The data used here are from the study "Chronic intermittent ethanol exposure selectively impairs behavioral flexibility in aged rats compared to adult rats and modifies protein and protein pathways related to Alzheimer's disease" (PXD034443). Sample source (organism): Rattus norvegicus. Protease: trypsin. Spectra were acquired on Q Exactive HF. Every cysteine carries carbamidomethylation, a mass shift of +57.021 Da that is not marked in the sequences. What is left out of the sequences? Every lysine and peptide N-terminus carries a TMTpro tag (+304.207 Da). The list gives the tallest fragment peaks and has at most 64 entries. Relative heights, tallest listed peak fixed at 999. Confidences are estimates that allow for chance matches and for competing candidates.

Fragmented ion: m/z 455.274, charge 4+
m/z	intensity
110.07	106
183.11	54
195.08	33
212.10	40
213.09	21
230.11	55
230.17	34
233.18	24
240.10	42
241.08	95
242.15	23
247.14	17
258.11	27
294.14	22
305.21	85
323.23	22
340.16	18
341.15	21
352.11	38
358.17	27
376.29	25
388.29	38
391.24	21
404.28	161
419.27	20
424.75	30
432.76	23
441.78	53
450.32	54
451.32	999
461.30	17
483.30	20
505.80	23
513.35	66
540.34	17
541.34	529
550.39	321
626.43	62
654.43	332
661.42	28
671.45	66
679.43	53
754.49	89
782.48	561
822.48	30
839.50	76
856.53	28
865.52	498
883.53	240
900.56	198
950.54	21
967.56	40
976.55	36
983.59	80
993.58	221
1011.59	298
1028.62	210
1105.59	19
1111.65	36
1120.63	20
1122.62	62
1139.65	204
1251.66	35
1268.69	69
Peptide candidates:
1. VHLQTQQEVK (0.99)
Modifications: only the fixed ones
Elemental formula: C68[13C]14H138N18[15N]4O23
Theoretical neutral mass: 1817.0656 Da
Share of listed intensity explained: 79%
Cleavages seen: 9 of 9
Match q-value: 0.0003
Source protein: Mitochondrial dicarboxylate carrier (Slc25a10, O89035)
Location: 31-40
Organism: Rattus norvegicus
Stretches of unproven order: none
Fragment ions: y1 451.32; b4 782.48; b2 541.34; b5-H2O 865.52; b3 654.43; y2 550.39; b6 1011.59; b5 883.53; b6-H2O 993.58; b7 1139.65; b1 404.28; immonium H 110.07; a4 754.49; whole tag 305.21; a6 983.59; b8 1268.69; a2 513.35; b7-NH3 1122.62; a3 626.43; internal QT 230.11; y3 679.43; internal QE-H2O 240.10; internal QT-H2O 212.10; a7 1111.65; b8-NH3 1251.66; y3-H2O 661.42; internal QE 258.11; internal QTQ 358.17; a1 376.29; internal LQ 242.15; internal QTQ-H2O 340.16